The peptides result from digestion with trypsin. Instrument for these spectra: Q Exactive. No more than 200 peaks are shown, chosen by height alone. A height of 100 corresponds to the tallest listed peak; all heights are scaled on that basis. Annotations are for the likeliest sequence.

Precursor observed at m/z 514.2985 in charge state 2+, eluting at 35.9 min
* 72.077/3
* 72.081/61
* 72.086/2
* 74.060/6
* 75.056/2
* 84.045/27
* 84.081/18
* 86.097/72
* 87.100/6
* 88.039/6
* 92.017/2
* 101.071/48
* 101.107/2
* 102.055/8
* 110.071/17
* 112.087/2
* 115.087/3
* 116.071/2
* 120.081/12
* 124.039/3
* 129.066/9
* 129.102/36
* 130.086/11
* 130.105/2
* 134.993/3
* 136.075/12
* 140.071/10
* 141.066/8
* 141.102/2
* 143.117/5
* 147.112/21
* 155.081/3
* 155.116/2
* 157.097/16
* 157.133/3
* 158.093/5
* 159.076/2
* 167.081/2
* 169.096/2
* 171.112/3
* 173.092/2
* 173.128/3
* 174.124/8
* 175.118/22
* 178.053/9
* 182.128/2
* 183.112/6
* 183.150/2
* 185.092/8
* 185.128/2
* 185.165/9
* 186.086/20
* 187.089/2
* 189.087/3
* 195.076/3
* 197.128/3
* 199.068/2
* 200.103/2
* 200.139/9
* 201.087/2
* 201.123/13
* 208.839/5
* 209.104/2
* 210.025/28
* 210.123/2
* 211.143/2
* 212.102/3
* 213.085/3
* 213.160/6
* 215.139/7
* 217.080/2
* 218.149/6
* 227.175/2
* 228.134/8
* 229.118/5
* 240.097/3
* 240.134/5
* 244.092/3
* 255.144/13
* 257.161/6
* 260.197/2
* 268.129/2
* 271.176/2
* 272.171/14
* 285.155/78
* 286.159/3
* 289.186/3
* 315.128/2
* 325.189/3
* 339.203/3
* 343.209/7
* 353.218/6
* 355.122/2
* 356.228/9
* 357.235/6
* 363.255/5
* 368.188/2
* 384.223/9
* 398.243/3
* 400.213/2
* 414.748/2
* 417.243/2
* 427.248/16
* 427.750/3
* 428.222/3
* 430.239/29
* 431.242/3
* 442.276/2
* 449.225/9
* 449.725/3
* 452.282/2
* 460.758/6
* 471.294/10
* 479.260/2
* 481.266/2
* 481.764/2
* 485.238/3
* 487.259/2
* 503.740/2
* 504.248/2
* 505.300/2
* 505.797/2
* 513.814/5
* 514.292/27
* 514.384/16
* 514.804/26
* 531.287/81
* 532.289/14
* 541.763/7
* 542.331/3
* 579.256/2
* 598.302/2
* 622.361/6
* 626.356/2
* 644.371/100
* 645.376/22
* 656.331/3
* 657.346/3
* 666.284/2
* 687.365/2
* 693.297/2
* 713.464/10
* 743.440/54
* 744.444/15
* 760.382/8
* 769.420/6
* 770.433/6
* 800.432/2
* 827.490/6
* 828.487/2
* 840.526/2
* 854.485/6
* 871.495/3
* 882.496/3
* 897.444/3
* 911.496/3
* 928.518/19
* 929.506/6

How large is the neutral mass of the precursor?
Applying (m/z − 1.00728) × 2 yields 1026.582 Da.

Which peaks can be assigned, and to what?
imm V 72.081, imm T 74.060, imm Q-17 84.045, imm L/I 86.097, imm L/I iso1 87.100, imm Q 101.071, imm R-17 112.087, a2 129.102, a2 iso1 130.105, int(SA-18) 141.066, int(AP-28) 141.102, b2 157.097, y1-17 158.093, int(SA) 159.076, int(AP) 169.096, y1 175.118, int(VL-28) 185.165, int(GQ) 186.086, int(GQ) iso1 187.089, int(LT-18) 197.128, int(QV-28) 200.139, int(VL) 213.160, int(LT) 215.139, int(QV) 228.134, y2-17 255.144, a3 257.161, b3-17 268.129, y2 272.171, b3 285.155, b3 iso1 286.159, y3 343.209, a4 356.228, b4 384.223, y8-18^2 427.248, y8-18^2 iso1 427.750, y4 430.239, y4 iso1 431.242, y5 531.287, y5 iso1 532.289, y6-18 626.356, y6 644.371, y6 iso1 645.376, y7 743.440, y7 iso1 744.444, y8 871.495, y9-17 911.496, y9 928.518

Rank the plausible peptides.
1. VGQVLTSAPR | 99%
Likely co-fragmented peptide: STDVRPIIK/2 at m/z 514.81, with y1 147.112, b2 189.087, y2 260.197, b6 656.331, b7 769.420, y7 840.526, b8 882.496